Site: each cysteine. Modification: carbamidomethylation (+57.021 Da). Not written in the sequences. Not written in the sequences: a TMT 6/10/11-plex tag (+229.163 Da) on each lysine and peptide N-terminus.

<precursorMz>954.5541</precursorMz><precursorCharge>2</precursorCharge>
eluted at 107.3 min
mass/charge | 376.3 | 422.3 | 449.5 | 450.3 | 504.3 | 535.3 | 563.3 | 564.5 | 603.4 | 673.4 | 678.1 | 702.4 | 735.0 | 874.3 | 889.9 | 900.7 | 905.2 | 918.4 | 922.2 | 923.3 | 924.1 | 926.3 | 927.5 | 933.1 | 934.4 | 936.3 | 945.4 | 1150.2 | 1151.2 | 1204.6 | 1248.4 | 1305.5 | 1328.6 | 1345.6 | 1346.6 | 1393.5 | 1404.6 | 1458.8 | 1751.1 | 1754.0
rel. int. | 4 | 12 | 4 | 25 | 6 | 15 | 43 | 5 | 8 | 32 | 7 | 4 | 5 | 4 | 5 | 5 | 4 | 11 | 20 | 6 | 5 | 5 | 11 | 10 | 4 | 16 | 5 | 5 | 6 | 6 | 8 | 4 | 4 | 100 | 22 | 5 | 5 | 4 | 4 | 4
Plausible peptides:
#1 GYIPPYNATVVQK (prob. 99%)
Calculated mass: 1907.0922 Da | Intensity explained: 62% | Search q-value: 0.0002 | Order not fixed by the main ion series: G1-Y2, P4-T9
Interpreted peaks:
376.3	y1
422.3	a2
450.3	b2
504.3	y2
535.3	a3
563.3	b3
564.5	b3 isotope
603.4	y3
673.4	y10^2
702.4	y4
1345.6	y10
1346.6	y10 isotope
1404.6	b11
1458.8	y11

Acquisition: In terms of species, the sample is from Homo sapiens. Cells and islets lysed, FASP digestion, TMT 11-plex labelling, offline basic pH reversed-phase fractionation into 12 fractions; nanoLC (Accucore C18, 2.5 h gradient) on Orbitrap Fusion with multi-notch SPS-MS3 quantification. Proteins were proteolysed with trypsin. These are CID spectra acquired on Orbitrap Fusion. Low-resolution MS/MS; allow 0.5 m/z on fragment masses.